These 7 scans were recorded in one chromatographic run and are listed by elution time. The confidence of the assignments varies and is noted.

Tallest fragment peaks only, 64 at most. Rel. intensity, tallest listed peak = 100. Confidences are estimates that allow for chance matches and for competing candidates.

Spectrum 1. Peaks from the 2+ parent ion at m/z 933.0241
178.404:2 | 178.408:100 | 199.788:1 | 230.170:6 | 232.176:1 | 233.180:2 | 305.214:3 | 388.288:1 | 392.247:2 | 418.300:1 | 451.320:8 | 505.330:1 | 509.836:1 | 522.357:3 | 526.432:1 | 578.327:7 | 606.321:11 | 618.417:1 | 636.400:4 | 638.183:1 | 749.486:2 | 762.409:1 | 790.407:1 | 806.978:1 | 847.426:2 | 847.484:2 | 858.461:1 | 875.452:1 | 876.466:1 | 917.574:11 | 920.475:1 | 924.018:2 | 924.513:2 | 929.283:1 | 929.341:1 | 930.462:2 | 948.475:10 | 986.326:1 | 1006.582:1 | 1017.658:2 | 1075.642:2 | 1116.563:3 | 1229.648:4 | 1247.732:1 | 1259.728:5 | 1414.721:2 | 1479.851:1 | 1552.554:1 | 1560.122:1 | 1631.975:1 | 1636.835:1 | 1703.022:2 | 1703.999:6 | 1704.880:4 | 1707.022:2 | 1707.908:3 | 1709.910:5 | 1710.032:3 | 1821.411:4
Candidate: [TMTpro]-D[Dehydrated]GFPSGTPALNAK[TMTpro] (0.85) or none of these (0.15)
Formula: C72[13C]14H135N17[15N]4O24 | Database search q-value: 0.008
Explained peaks:
178.404:2 "unknown" | 178.408:100 "unknown" | 199.788:1 "unknown" | 230.170:6 "unknown" | 232.176:1 "unknown" | 233.180:2 "unknown" | 305.214:3 "whole tag" | 388.288:1 "unknown" | 392.247:2 "unknown" | 418.300:1 "unknown" | 451.320:8 "y1" | 505.330:1 "y2-17" | 509.836:1 "unknown" | 522.357:3 "y2" | 526.432:1 "unknown" | 578.327:7 "a3" | 606.321:11 "b3" | 618.417:1 "unknown" | 636.400:4 "y3" | 638.183:1 "unknown" | 749.486:2 "y4" | 762.409:1 "a5" | 790.407:1 "b5" | 806.978:1 "unknown" | 847.426:2 "b6" | 847.484:2 "unknown" | 858.461:1 "unknown" | 875.452:1 "unknown" | 876.466:1 "unknown" | 917.574:11 "y6" | 920.475:1 "a7" | 924.018:2 "p-18^2" | 924.513:2 "p-17^2" | 929.283:1 "unknown" | 929.341:1 "unknown" | 930.462:2 "b7-18" | 948.475:10 "b7" | 986.326:1 "unknown" | 1006.582:1 "unknown" | 1017.658:2 "unknown" | 1075.642:2 "y8" | 1116.563:3 "b9" | 1229.648:4 "b10" | 1247.732:1 "unknown" | 1259.728:5 "y10" | 1414.721:2 "b12" | 1479.851:1 "unknown" | 1552.554:1 "unknown" | 1560.122:1 "unknown" | 1631.975:1 "unknown" | 1636.835:1 "unknown" | 1703.022:2 "unknown" | 1703.999:6 "unknown" | 1704.880:4 "unknown" | 1707.022:2 "unknown" | 1707.908:3 "unknown" | 1709.910:5 "unknown" | 1710.032:3 "unknown" | 1821.411:4 "unknown"

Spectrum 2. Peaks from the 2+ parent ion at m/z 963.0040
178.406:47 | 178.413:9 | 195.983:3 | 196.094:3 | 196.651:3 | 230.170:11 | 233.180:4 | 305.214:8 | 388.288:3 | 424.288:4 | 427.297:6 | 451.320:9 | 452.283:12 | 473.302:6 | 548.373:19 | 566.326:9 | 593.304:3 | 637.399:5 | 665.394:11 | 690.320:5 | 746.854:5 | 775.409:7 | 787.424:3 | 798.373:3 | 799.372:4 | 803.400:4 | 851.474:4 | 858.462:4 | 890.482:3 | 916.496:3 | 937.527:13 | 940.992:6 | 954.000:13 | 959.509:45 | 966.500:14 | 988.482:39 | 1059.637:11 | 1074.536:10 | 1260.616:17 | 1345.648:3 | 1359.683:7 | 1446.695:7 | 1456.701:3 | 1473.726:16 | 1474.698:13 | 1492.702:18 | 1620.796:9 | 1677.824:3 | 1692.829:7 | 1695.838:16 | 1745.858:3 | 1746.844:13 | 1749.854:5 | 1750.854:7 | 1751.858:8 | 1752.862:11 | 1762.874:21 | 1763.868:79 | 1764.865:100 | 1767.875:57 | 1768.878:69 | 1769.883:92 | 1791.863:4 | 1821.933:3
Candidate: not identified

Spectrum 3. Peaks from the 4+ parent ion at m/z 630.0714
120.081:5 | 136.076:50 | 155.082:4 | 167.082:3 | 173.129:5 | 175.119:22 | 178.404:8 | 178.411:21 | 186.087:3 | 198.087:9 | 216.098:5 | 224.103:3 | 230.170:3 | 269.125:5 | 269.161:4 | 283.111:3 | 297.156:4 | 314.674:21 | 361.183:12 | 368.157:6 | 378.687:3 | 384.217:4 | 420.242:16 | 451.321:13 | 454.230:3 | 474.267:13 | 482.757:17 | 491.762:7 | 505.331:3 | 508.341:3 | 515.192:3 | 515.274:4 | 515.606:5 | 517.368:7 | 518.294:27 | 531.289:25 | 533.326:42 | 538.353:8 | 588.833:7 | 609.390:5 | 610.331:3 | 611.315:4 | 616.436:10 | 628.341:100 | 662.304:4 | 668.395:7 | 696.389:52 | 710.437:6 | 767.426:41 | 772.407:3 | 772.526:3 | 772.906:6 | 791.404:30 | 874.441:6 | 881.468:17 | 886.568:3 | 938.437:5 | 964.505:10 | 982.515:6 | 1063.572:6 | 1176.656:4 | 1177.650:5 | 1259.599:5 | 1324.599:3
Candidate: [TMTpro]-DLYANT[Dehydrated]VLSGGTTM[Oxidation]YPGIADR (0.25) or [TMTpro]-DLYANTVLSGGT[Dehydrated]TM[Oxidation]YPGIADR (0.20) or [TMTpro]-DLYANTVLSGGTT[Dehydrated]M[Oxidation]YPGIADR (0.20) or [TMTpro]-DLYANTVLS[Dehydrated]GGTTM[Oxidation]YPGIADR (0.15) or none of these (0.20)
Explained peaks, taking the likeliest candidate:
120.081:5 "unknown" | 136.076:50 "Imm-Y" | 155.082:4 "internal-PG" | 167.082:3 "unknown" | 173.129:5 "unknown" | 175.119:22 "y1" | 178.404:8 "unknown" | 178.411:21 "unknown" | 186.087:3 "internal-AN" | 198.087:9 "internal-NT[Dehydrated]" | 216.098:5 "internal-GGT" | 224.103:3 "unknown" | 230.170:3 "unknown" | 269.125:5 "internal-ANT[Dehydrated]" | 269.161:4 "unknown" | 283.111:3 "unknown" | 297.156:4 "internal-NT[Dehydrated]V" | 314.674:21 "y6^2" | 361.183:12 "y3" | 368.157:6 "unknown" | 378.687:3 "unknown" | 384.217:4 "unknown" | 420.242:16 "b1" | 451.321:13 "unknown" | 454.230:3 "internal-PGIAD" | 474.267:13 "y4" | 482.757:17 "unknown" | 491.762:7 "unknown" | 505.331:3 "a2" | 508.341:3 "unknown" | 515.192:3 "unknown" | 515.274:4 "unknown" | 515.606:5 "unknown" | 517.368:7 "unknown" | 518.294:27 "unknown" | 531.289:25 "y5" | 533.326:42 "b2" | 538.353:8 "unknown" | 588.833:7 "unknown" | 609.390:5 "unknown" | 610.331:3 "y6-18" | 611.315:4 "y6-17" | 616.436:10 "unknown" | 628.341:100 "y6" | 662.304:4 "y13-18^2" | 668.395:7 "a3" | 696.389:52 "b3" | 710.437:6 "unknown" | 767.426:41 "b4" | 772.407:3 "unknown" | 772.526:3 "unknown" | 772.906:6 "unknown" | 791.404:30 "y7" | 874.441:6 "y8-64" | 881.468:17 "b5" | 886.568:3 "unknown" | 938.437:5 "y8" | 964.505:10 "b6" | 982.515:6 "unknown" | 1063.572:6 "b7" | 1176.656:4 "b8" | 1177.650:5 "b8 13C" | 1259.599:5 "unknown" | 1324.599:3 "unknown"

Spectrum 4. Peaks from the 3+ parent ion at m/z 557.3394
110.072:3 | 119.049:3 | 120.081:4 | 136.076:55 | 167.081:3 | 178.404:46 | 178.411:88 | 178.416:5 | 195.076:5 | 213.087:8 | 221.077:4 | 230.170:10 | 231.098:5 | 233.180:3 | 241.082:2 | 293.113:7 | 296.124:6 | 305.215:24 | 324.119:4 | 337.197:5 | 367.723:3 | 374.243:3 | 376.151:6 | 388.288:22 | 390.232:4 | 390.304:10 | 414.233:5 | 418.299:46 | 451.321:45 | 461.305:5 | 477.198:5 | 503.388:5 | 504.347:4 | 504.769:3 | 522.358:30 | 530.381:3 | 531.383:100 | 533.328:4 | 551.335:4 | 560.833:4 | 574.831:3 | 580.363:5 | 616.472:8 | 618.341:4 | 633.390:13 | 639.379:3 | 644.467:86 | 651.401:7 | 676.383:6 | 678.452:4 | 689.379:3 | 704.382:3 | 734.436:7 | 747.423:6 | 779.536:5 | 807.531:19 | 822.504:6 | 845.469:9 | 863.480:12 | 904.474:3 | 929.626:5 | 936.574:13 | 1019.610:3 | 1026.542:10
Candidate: [TMTpro]-LLIYET[Dehydrated]EAK[TMTpro] (0.85) or [TMTpro]-LLIYETE[Dehydrated]AK[TMTpro] (0.05)
Formula: C66[13C]14H130N12[15N]4O21 | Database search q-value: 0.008
Explained peaks, taking the likeliest candidate:
110.072:3 "unknown" | 119.049:3 "unknown" | 120.081:4 "unknown" | 136.076:55 "Imm-Y" | 167.081:3 "unknown" | 178.404:46 "unknown" | 178.411:88 "unknown" | 178.416:5 "unknown" | 195.076:5 "internal-ET[Dehydrated]-18" | 213.087:8 "internal-ET[Dehydrated]" | 221.077:4 "unknown" | 230.170:10 "unknown" | 231.098:5 "unknown" | 233.180:3 "unknown" | 241.082:2 "unknown" | 293.113:7 "internal-YE" | 296.124:6 "unknown" | 305.215:24 "whole tag" | 324.119:4 "unknown" | 337.197:5 "unknown" | 367.723:3 "y4^2" | 374.243:3 "unknown" | 376.151:6 "internal-YET[Dehydrated]" | 388.288:22 "unknown" | 390.232:4 "unknown" | 390.304:10 "a1" | 414.233:5 "unknown" | 418.299:46 "b1" | 451.321:45 "y1" | 461.305:5 "unknown" | 477.198:5 "unknown" | 503.388:5 "a2" | 504.347:4 "y2-18" | 504.769:3 "y6-18^2" | 522.358:30 "y2" | 530.381:3 "unknown" | 531.383:100 "b2" | 533.328:4 "unknown" | 551.335:4 "p-18^3" | 560.833:4 "unknown" | 574.831:3 "unknown" | 580.363:5 "unknown" | 616.472:8 "a3" | 618.341:4 "y8-17^2" | 633.390:13 "y3-18" | 639.379:3 "unknown" | 644.467:86 "b3" | 651.401:7 "y3" | 676.383:6 "unknown" | 678.452:4 "unknown" | 689.379:3 "unknown" | 704.382:3 "unknown" | 734.436:7 "y4" | 747.423:6 "unknown" | 779.536:5 "a4" | 807.531:19 "b4" | 822.504:6 "unknown" | 845.469:9 "y5-18" | 863.480:12 "y5" | 904.474:3 "unknown" | 929.626:5 "unknown" | 936.574:13 "b5" | 1019.610:3 "b6" | 1026.542:10 "y6"

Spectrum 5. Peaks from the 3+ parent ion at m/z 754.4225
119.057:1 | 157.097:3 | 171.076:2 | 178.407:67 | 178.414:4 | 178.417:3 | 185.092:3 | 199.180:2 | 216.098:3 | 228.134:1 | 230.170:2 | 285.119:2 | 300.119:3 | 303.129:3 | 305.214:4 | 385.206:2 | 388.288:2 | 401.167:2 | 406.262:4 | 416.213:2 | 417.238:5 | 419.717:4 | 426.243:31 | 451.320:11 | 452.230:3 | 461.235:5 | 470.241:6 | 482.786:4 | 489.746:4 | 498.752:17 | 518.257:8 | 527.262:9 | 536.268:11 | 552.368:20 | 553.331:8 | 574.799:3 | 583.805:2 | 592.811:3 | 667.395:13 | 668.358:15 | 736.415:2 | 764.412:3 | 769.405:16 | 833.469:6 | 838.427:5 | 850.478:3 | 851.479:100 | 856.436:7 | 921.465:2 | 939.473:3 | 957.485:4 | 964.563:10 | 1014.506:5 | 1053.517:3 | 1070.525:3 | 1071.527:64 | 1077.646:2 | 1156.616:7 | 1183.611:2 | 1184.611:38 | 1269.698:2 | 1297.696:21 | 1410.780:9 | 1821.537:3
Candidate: [TMTpro]-TFN[Deamidated]TSTGGLLLPSDTK[TMTpro] (0.99)
Formula: C88[13C]14H167N19[15N]4O33 | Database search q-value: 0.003
Explained peaks:
119.057:1 "unknown" | 157.097:3 "internal-PS-28" | 171.076:2 "unknown" | 178.407:67 "unknown" | 178.414:4 "unknown" | 178.417:3 "unknown" | 185.092:3 "internal-PS" | 199.180:2 "unknown" | 216.098:3 "internal-TGG" | 228.134:1 "internal-GGL" | 230.170:2 "unknown" | 285.119:2 "unknown" | 300.119:3 "internal-PSD" | 303.129:3 "internal-STGG" | 305.214:4 "whole tag" | 385.206:2 "unknown" | 388.288:2 "unknown" | 401.167:2 "internal-PSDT" | 406.262:4 "b1" | 416.213:2 "unknown" | 417.238:5 "y5-18^2" | 419.717:4 "unknown" | 426.243:31 "y5^2" | 451.320:11 "y1" | 452.230:3 "unknown" | 461.235:5 "unknown" | 470.241:6 "unknown" | 482.786:4 "y6^2" | 489.746:4 "unknown" | 498.752:17 "unknown" | 518.257:8 "unknown" | 527.262:9 "unknown" | 536.268:11 "unknown" | 552.368:20 "y2" | 553.331:8 "b2" | 574.799:3 "unknown" | 583.805:2 "unknown" | 592.811:3 "unknown" | 667.395:13 "y3" | 668.358:15 "b3" | 736.415:2 "y4-18" | 764.412:3 "unknown" | 769.405:16 "b4" | 833.469:6 "y5-18" | 838.427:5 "b5-18" | 850.478:3 "unknown" | 851.479:100 "y5" | 856.436:7 "b5" | 921.465:2 "unknown" | 939.473:3 "b6-18" | 957.485:4 "b6" | 964.563:10 "y6" | 1014.506:5 "b7" | 1053.517:3 "b8-18" | 1070.525:3 "unknown" | 1071.527:64 "b8" | 1077.646:2 "y7" | 1156.616:7 "a9" | 1183.611:2 "unknown" | 1184.611:38 "b9" | 1269.698:2 "a10" | 1297.696:21 "b10" | 1410.780:9 "b11" | 1821.537:3 "unknown"

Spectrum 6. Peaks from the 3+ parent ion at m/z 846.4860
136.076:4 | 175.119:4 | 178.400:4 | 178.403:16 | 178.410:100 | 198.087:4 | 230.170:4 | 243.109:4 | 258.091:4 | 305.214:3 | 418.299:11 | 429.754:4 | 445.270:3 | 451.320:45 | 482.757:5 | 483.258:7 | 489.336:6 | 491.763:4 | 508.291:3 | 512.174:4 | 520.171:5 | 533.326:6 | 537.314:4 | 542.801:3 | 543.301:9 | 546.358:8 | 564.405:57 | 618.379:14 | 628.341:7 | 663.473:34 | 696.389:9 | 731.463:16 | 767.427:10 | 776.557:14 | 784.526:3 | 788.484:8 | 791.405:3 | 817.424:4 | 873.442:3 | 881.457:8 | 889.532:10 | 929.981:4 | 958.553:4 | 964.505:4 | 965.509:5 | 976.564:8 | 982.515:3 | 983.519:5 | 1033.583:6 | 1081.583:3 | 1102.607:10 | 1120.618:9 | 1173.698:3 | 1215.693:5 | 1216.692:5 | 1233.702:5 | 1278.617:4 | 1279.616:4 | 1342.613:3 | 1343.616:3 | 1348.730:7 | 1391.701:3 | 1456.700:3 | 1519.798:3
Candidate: [TMTpro]-LAELGTSGSIDGNNQLVIK[TMTpro] (0.99)
Formula: C98[13C]14H191N25[15N]4O36 | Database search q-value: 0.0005
Explained peaks:
136.076:4 "unknown" | 175.119:4 "unknown" | 178.400:4 "unknown" | 178.403:16 "unknown" | 178.410:100 "unknown" | 198.087:4 "unknown" | 230.170:4 "unknown" | 243.109:4 "internal-NQ" | 258.091:4 "unknown" | 305.214:3 "whole tag" | 418.299:11 "b1" | 429.754:4 "unknown" | 445.270:3 "unknown" | 451.320:45 "y1" | 482.757:5 "unknown" | 483.258:7 "unknown" | 489.336:6 "b2" | 491.763:4 "unknown" | 508.291:3 "unknown" | 512.174:4 "unknown" | 520.171:5 "unknown" | 533.326:6 "unknown" | 537.314:4 "unknown" | 542.801:3 "unknown" | 543.301:9 "unknown" | 546.358:8 "unknown" | 564.405:57 "y2" | 618.379:14 "b3" | 628.341:7 "unknown" | 663.473:34 "y3" | 696.389:9 "unknown" | 731.463:16 "b4" | 767.427:10 "unknown" | 776.557:14 "y4" | 784.526:3 "unknown" | 788.484:8 "b5" | 791.405:3 "unknown" | 817.424:4 "unknown" | 873.442:3 "unknown" | 881.457:8 "unknown" | 889.532:10 "b6" | 929.981:4 "unknown" | 958.553:4 "b7-18" | 964.505:4 "unknown" | 965.509:5 "unknown" | 976.564:8 "b7" | 982.515:3 "unknown" | 983.519:5 "unknown" | 1033.583:6 "b8" | 1081.583:3 "unknown" | 1102.607:10 "b9-18" | 1120.618:9 "b9" | 1173.698:3 "unknown" | 1215.693:5 "b10-18" | 1216.692:5 "b10-18 13C" | 1233.702:5 "b10" | 1278.617:4 "unknown" | 1279.616:4 "unknown" | 1342.613:3 "unknown" | 1343.616:3 "unknown" | 1348.730:7 "b11" | 1391.701:3 "unknown" | 1456.700:3 "unknown" | 1519.798:3 "b13"

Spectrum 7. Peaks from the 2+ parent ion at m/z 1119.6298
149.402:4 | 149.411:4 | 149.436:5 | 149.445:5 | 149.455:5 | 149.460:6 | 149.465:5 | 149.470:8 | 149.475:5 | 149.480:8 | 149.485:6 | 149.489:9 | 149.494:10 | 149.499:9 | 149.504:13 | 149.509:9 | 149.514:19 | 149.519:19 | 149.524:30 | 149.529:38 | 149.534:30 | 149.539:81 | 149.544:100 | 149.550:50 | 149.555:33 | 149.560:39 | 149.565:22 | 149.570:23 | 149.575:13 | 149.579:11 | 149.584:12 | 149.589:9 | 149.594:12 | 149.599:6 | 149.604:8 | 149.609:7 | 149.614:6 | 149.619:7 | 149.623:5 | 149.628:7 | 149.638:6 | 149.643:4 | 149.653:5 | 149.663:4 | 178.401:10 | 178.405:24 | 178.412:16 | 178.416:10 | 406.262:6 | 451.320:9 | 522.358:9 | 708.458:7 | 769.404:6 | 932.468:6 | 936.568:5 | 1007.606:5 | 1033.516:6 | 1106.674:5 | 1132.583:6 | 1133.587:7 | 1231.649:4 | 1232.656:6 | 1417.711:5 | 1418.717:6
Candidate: [TMTpro]-TFSEYTVVADISVAK[TMTpro] (0.90)
Formula: C90[13C]14H166N18[15N]4O31 | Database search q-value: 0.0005
Explained peaks:
149.402:4 "unknown" | 149.411:4 "unknown" | 149.436:5 "unknown" | 149.445:5 "unknown" | 149.455:5 "unknown" | 149.460:6 "unknown" | 149.465:5 "unknown" | 149.470:8 "unknown" | 149.475:5 "unknown" | 149.480:8 "unknown" | 149.485:6 "unknown" | 149.489:9 "unknown" | 149.494:10 "unknown" | 149.499:9 "unknown" | 149.504:13 "unknown" | 149.509:9 "unknown" | 149.514:19 "unknown" | 149.519:19 "unknown" | 149.524:30 "unknown" | 149.529:38 "unknown" | 149.534:30 "unknown" | 149.539:81 "unknown" | 149.544:100 "unknown" | 149.550:50 "unknown" | 149.555:33 "unknown" | 149.560:39 "unknown" | 149.565:22 "unknown" | 149.570:23 "unknown" | 149.575:13 "unknown" | 149.579:11 "unknown" | 149.584:12 "unknown" | 149.589:9 "unknown" | 149.594:12 "unknown" | 149.599:6 "unknown" | 149.604:8 "unknown" | 149.609:7 "unknown" | 149.614:6 "unknown" | 149.619:7 "unknown" | 149.623:5 "unknown" | 149.628:7 "unknown" | 149.638:6 "unknown" | 149.643:4 "unknown" | 149.653:5 "unknown" | 149.663:4 "unknown" | 178.401:10 "unknown" | 178.405:24 "unknown" | 178.412:16 "unknown" | 178.416:10 "unknown" | 406.262:6 "b1" | 451.320:9 "y1" | 522.358:9 "y2" | 708.458:7 "y4" | 769.404:6 "b4" | 932.468:6 "b5" | 936.568:5 "y6" | 1007.606:5 "y7" | 1033.516:6 "b6" | 1106.674:5 "y8" | 1132.583:6 "b7" | 1133.587:7 "b7 13C" | 1231.649:4 "b8" | 1232.656:6 "b8 13C" | 1417.711:5 "b10" | 1418.717:6 "b10 13C"

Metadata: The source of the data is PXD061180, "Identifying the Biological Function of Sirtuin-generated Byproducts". The biological material was derived from Homo sapiens. Recorded for this sample: strain: HCT116; material: cell lysate; extract: soluble fraction after 48-58 °C heat gradient; multiplexed treatments: water control, O-acetyl-ADP-ribose, ADP-ribose, nicotinamide, NAD, AMP (1 mM each). Digestion: trypsin. MS instrument: Orbitrap Fusion Lumos | fragmentation: HCD.